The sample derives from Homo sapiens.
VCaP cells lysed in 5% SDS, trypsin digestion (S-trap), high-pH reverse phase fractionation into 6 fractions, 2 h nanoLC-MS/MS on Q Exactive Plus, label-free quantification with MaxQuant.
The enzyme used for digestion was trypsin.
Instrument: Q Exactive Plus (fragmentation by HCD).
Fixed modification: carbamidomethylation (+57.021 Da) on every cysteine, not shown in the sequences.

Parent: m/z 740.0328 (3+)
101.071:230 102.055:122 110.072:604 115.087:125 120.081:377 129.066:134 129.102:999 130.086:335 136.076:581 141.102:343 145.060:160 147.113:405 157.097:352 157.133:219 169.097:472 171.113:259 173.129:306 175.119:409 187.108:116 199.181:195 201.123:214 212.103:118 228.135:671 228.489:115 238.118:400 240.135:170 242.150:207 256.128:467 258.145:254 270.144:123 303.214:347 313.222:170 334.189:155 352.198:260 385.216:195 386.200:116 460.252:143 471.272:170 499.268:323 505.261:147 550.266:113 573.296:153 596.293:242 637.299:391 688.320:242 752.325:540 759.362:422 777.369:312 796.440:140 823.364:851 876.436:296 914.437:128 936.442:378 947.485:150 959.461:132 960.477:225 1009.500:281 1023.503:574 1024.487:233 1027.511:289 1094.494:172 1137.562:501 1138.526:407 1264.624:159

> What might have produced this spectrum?
LTHFPTVSGSPASLADSM(+15.99)QQK
Chance of being right: 99%

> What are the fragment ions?
immonium Q = 101.071, immonium H = 110.072, immonium F = 120.081, y1-H2O = 129.102, y1-NH3 = 130.086, y1 = 147.113, SPA-H2O internal = 238.118, SPA internal = 256.128, y2-NH3 = 258.145, b3-H2O = 334.189, b3 = 352.198, y3-NH3 = 386.200, a4 = 471.272, b4 = 499.268, b10-H2O++ = 505.261, y4 = 550.266, y5-CH4SO = 573.296, y11++ = 596.293, y5 = 637.299, y6 = 752.325, y7-CH4SO = 759.362, b7 = 796.440, y7 = 823.364, y8 = 936.442, b10-H2O = 1009.500, b10 = 1027.511, b13-H2O = 1264.624

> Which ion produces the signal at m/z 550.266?
The signal at m/z 550.266 is annotated y4: the last 4 residues (MQQK), charge 1+.

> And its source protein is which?
Isoform 2 of Signal peptide peptidase (HM13, Q8TCT9-2), residues 359 to 379 (shared; other genes: 1).

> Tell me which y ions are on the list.
y1, y4, y5, y6, y7, y8 and y11.

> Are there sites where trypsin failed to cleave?
None.